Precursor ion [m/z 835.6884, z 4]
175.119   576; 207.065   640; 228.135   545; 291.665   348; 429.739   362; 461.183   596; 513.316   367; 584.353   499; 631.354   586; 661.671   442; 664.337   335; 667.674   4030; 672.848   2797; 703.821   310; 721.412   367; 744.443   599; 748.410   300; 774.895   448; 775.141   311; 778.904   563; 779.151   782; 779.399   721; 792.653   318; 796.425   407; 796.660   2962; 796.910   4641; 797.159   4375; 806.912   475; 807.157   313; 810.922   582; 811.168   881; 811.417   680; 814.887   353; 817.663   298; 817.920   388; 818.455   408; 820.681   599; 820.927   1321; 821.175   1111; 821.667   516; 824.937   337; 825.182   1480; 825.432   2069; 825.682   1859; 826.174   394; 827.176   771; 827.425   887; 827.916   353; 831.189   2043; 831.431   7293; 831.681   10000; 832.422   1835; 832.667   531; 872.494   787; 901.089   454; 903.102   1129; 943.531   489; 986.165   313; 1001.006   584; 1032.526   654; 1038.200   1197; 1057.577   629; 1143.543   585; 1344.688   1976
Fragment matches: y1 +R 175.119; y5^2 291.665; y27^3 1038.200; y27^4 778.904; b2 +VQ 228.135; precursor-H2O^4 831.189; precursor-NH3^4 831.431; y27^4+i 779.151; y27^4+2i 779.399; precursor-NH3^4+i 831.681
Peptide: VQGPFGVIRPPLRGQRPQEEEEEEGRHGR, 0.60

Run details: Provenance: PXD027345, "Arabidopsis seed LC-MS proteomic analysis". Sample species: Arabidopsis thaliana. Experimental condition: strain: Columbia-0; material: germinating seeds; genotype: wild type; extract: total protein, chloroform/methanol precipitation, tryptic digest. The proteins were cleaved with trypsin. Note that the data were acquired on Q Exactive HF with HCD fragmentation.